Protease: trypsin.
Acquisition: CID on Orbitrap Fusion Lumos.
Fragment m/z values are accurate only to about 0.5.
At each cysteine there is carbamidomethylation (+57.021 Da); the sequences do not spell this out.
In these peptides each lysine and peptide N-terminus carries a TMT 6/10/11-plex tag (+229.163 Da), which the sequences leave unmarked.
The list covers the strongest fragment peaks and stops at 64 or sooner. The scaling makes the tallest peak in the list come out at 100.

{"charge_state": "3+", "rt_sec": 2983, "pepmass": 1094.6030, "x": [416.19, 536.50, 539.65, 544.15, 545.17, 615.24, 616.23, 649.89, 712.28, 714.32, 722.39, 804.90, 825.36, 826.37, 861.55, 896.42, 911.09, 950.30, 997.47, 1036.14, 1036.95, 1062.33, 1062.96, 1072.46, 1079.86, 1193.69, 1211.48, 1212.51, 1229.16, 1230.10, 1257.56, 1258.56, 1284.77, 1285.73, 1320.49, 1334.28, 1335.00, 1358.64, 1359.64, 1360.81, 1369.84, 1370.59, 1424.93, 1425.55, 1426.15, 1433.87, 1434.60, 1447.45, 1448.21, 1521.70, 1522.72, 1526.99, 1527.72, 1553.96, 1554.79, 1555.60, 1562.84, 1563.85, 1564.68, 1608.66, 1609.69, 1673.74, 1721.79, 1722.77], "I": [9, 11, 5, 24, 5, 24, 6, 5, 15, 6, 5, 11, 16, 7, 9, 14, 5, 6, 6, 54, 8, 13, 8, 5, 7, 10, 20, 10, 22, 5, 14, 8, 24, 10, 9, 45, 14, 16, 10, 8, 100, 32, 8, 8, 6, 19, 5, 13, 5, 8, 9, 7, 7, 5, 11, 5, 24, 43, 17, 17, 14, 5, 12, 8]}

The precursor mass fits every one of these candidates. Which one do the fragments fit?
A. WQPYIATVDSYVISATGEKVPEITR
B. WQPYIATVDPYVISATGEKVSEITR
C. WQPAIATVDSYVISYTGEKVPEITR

Choice C (WQPAIATVDSYVISYTGEKVPEITR).

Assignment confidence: 99%
Peak assignments: {"416.19": "b1", "544.15": "b2", "545.17": "b2 13C", "615.24": "y5", "616.23": "y5 13C", "712.28": "b4", "714.32": "y6", "804.90": "y12 2+", "825.36": "b5", "826.37": "b5 13C", "861.55": "y13 2+", "896.42": "b6", "911.09": "y14 2+", "997.47": "b7", "1036.14": "y16 2+", "1193.69": "y19 2+", "1211.48": "b9", "1212.51": "b9 13C", "1229.16": "y20 2+", "1257.56": "y9", "1258.56": "y9 13C", "1284.77": "b19 2+", "1334.28": "b20 2+", "1358.64": "y10", "1359.64": "y10 13C", "1369.84": "y23 2+", "1433.87": "y24 2+", "1447.45": "b22 2+", "1521.70": "y11", "1522.72": "y11 13C", "1554.79": "b24 2+", "1608.66": "y12", "1609.69": "y12 13C", "1673.74": "b13", "1721.79": "y13", "1722.77": "y13 13C"}